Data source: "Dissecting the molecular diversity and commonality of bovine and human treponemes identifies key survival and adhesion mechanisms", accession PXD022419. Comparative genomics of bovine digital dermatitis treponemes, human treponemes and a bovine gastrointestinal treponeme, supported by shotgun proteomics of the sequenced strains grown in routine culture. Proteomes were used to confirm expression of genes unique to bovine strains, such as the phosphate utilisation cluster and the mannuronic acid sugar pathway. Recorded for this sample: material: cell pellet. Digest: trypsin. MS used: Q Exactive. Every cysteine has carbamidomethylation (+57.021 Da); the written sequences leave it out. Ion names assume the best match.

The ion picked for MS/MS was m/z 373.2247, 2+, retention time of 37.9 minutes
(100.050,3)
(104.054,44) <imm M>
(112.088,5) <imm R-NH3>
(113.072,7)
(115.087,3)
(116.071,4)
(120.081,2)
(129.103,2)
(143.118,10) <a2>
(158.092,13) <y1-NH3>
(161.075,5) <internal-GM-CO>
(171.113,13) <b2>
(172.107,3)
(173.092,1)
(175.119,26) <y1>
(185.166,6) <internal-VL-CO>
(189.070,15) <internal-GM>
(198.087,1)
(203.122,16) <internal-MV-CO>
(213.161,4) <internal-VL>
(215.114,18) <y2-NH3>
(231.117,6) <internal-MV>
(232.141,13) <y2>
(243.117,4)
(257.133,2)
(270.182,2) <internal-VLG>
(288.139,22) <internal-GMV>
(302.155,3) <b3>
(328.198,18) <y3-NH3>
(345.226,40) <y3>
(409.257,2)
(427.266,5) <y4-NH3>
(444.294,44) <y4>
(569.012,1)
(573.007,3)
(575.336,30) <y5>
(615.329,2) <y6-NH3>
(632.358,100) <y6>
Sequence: LGMVLGR [0.99]
Modified residues: none | Error: +4.3 ppm | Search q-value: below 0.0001 | Measured neutral mass: 744.435 Da